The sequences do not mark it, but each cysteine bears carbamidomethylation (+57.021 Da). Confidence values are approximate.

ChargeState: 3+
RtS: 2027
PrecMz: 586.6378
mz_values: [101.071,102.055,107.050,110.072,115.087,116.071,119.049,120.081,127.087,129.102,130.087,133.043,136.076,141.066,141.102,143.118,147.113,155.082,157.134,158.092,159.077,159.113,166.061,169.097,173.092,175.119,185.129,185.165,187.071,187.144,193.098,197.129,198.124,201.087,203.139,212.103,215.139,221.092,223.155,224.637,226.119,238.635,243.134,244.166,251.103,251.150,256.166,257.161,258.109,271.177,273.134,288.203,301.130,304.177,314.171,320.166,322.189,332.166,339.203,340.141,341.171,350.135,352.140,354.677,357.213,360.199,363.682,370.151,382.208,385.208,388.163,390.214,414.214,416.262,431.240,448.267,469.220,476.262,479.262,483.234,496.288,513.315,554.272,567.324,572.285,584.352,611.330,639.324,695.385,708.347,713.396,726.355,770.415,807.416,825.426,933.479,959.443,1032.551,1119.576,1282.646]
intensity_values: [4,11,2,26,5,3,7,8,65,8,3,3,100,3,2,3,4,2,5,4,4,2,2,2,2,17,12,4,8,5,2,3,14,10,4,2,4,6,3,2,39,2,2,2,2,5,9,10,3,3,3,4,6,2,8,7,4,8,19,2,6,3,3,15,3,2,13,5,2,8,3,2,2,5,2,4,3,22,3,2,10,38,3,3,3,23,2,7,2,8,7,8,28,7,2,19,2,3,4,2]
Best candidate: no confident match
Neutral mass: 1756.892 Da

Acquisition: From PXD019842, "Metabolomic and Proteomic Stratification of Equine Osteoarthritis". Source organism: Equus caballus. The peptides come from proteins digested with trypsin. Source instrument: Q Exactive.